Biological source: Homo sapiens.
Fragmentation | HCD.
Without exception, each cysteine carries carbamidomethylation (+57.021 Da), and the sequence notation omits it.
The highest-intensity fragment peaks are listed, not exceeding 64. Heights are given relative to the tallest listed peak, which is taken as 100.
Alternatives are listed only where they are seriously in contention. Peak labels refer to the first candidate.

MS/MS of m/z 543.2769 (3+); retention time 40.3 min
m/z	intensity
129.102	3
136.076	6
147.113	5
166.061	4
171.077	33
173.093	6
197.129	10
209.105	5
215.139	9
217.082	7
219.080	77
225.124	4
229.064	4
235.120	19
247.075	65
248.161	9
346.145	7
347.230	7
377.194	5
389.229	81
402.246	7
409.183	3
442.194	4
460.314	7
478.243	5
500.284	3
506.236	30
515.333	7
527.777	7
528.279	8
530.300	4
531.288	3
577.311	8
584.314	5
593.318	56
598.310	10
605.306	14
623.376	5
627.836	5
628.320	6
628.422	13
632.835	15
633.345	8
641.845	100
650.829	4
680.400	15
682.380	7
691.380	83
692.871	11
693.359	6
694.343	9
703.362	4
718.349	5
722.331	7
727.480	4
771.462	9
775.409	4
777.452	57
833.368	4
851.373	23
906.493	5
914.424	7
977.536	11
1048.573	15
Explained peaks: y1-H2O (129.102), imm. Y (136.076), y1 (147.113), internal-VP (197.129), internal-HA (209.105), a2 (219.080), b2-H2O (229.064), internal-PH (235.120), b2 (247.075), y2 (248.161), b3 (346.145), y3 (347.230), internal-PHAA (377.194), y7^2 (389.229), internal-HAAE (409.183), y4 (460.314), internal-PHAAE (506.236), internal-PGYLV (530.300), y11-H2O^2 (584.314), y11^2 (593.318), y5 (623.376), y12-H2O^2 (632.835), y12^2 (641.845), y6 (680.400), y13-H2O^2 (682.380), y13^2 (691.380), b7 (722.331), y7 (777.452), b8-H2O (833.368), b8 (851.373), y8 (906.493), y9 (977.536), y10 (1048.573)
Peptide: DMVPHAAEPGYLVTK (99%)
Modifications: none | Precursor mass error: +0.8 ppm | Protein match: Protocadherin gamma-B4 (PCDHGB4, Q9UN71) | Residues: 574-588 | Taxon: Homo sapiens | Precursor neutral mass: 1626.809 Da